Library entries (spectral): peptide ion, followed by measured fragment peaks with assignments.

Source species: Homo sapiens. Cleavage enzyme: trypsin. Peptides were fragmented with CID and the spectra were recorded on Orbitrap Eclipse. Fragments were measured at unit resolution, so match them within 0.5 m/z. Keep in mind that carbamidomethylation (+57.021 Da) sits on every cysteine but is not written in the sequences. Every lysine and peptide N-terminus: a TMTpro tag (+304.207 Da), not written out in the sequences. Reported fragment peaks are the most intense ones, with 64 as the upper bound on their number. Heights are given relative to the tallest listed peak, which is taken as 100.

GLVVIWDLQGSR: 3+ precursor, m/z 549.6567
(262.20,8.8) y2;(302.13,11.0) y3-NH3;(319.17,48.8) y3;(337.19,23.8);(371.40,12.7);(388.25,8.7)
(393.83,82.1) b5++;(399.22,12.0);(399.86,9.1);(415.20,18.8);(418.30,17.4);(419.34,7.0)
(422.46,11.0);(425.06,7.5);(425.86,7.3);(427.67,9.8);(428.41,7.6);(431.29,52.3) y7++
(436.23,7.8);(447.25,31.5) y4;(451.32,22.0);(452.31,16.3);(463.52,11.0);(474.22,10.4)
(486.92,71.8) b6++;(487.91,49.3);(492.01,10.2);(505.32,10.9);(506.36,19.6);(513.95,13.5)
(521.37,18.0);(522.34,10.9);(531.23,31.0);(532.30,29.2);(537.53,21.3) y9++;(540.50,25.2)
(560.32,24.5) y5;(574.42,26.7) b3;(587.06,10.4) y10++;(600.80,86.5) b8++;(601.43,27.5);(622.60,8.4)
(656.25,6.9);(657.47,8.5);(658.43,7.7);(664.99,17.9) b9++;(672.54,7.9);(673.45,100.0) b4
(674.42,23.6) b4 13C;(675.35,60.2) y6;(676.39,13.7) y6 13C;(693.58,46.1) b10++;(736.79,24.9);(737.41,15.5) b11++
(785.72,7.5);(786.55,84.6) b5;(787.57,17.3) b5 13C;(797.51,9.8);(844.43,8.9) y7-NH3;(849.48,7.4)
(861.42,78.4) y7;(862.42,23.3) y7 13C;(974.53,10.8) y8;(1087.65,8.1) b7
Conf.: almost certain, 99%

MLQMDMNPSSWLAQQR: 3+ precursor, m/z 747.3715
(303.23,7.7) y2;(431.21,30.0) y3;(451.31,18.7);(462.28,16.6);(502.28,57.3) y4;(503.27,9.4) y4 13C
(527.85,22.8) y9-H2O++ or b6++;(536.90,46.0) y9++;(564.41,10.0);(584.88,13.4) y10-H2O++ or b7++;(593.87,15.7) y10++;(598.41,6.7) y5-NH3
(615.37,23.4) y5;(616.28,6.7) y5 13C;(633.47,11.0) b8++;(634.36,6.5);(642.44,7.0);(654.00,6.9)
(668.00,10.1) b9-H2O++;(668.96,6.8);(676.78,17.3) b9++;(677.44,24.0) b3;(678.41,8.5) b3 13C;(683.44,6.4)
(698.42,6.9);(702.40,11.1);(706.28,8.3);(711.49,17.1) b10-H2O++;(729.44,14.3);(735.80,17.5)
(782.58,6.5) y13++;(790.61,9.1);(791.42,6.8);(801.50,20.3) y6;(802.58,7.1) y6 13C;(803.70,7.6)
(804.54,100.0) b11-H2O++;(805.37,11.4);(807.74,30.5);(808.52,17.5);(838.66,9.5);(861.20,18.2)
(864.17,6.4);(869.89,56.7) b12++;(870.51,28.8);(888.53,15.2) y7;(895.74,10.4);(896.80,12.7)
(897.65,8.5);(905.62,61.0) b13++;(906.59,6.8);(923.50,22.7) b5;(943.54,6.9);(944.41,7.1)
(969.71,7.6) b14++;(975.58,8.2) y8;(1033.64,19.2) b15++;(1042.40,7.2);(1054.53,20.1) b6;(1055.53,7.1)
(1072.57,43.6) y9;(1073.55,15.3) y9 13C;(1168.57,52.7) b7;(1169.59,17.0) b7 13C
Conf.: almost certain, 99%

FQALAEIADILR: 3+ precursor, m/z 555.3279
(201.08,18.6);(215.08,8.5);(288.18,6.2) y2;(382.79,21.4);(401.29,3.8) y3;(404.57,5.4)
(415.35,5.1) y7++;(418.14,29.2);(418.79,11.0);(424.22,3.8) a1;(440.29,4.8);(442.14,9.9)
(451.09,13.5) y8++;(454.32,63.4);(456.23,6.1);(472.96,5.1);(478.01,4.0);(481.38,5.7)
(482.65,49.8) b6++;(483.34,11.1);(484.21,4.1);(489.94,5.8);(490.97,4.6);(498.46,9.3) y9-H2O++
(506.13,5.0);(507.27,5.5) y9++;(508.53,4.8);(510.14,5.5);(511.26,14.2);(512.45,16.1)
(513.38,4.8);(514.40,10.7);(516.30,31.8) y4;(517.35,9.6) y4 13C;(519.15,9.9);(519.91,100.0)
(521.36,4.2);(525.33,6.1);(527.27,19.3);(537.22,89.0);(538.28,25.9);(539.24,62.9) b7++
(539.86,21.0);(540.99,10.5);(542.06,3.8);(546.14,21.7);(546.89,8.6);(574.95,36.3) b8++
(587.33,47.8) y5;(588.30,8.6) y5 13C;(632.43,9.3) b9++;(651.41,15.7) b3;(688.93,27.6) b10++;(700.41,19.2) y6
(701.38,4.3) y6 13C;(745.58,30.5) b11++;(764.51,11.2) b4;(808.40,4.0);(829.47,15.5) y7;(830.50,4.3) y7 13C
(835.52,6.0) b5;(900.56,10.4) y8;(907.49,4.2);(964.58,10.1) b6
Conf.: almost certain, 99%

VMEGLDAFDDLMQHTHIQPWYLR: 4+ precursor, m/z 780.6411
(451.30,66.1) y3;(535.30,29.8) b2;(538.39,48.8);(605.00,20.2);(634.36,38.0);(642.55,21.7)
(651.56,23.7);(653.54,21.6);(661.39,23.4);(661.99,25.6);(664.35,27.2) b3;(665.36,21.4)
(694.48,31.4);(697.47,27.8);(701.09,25.5);(710.07,21.7);(711.03,21.0);(711.91,62.9)
(712.51,99.0);(716.04,31.2) b16+++;(719.29,19.9);(720.42,32.5);(721.44,58.3) b4;(722.44,32.1) b4 13C
(723.47,21.1);(724.65,40.2) y17+++;(725.49,19.9);(726.60,22.0);(731.68,30.0);(734.41,23.2) y5
(735.41,24.2);(737.44,20.7);(740.43,19.7);(741.51,20.9);(744.63,23.8);(745.61,20.8)
(753.47,73.0) b17+++;(758.18,19.5);(763.38,95.8);(764.46,22.1);(772.31,20.7);(805.68,24.5) y12++
(824.70,21.9);(834.46,20.8) b5;(853.26,29.6);(862.58,71.6) y6;(878.96,21.3);(890.83,19.6)
(891.72,41.8);(919.78,27.0) y14++;(920.69,25.5);(959.08,21.2);(964.21,89.7);(976.82,27.4)
(977.69,100.0);(978.56,29.8);(1020.47,23.8) b7;(1045.62,27.7);(1050.81,57.7) y16++;(1051.67,68.8)
(1086.29,25.4) y17++;(1087.17,28.1);(1143.81,21.8) y18++;(1144.63,41.8)
Conf.: almost certain, 98%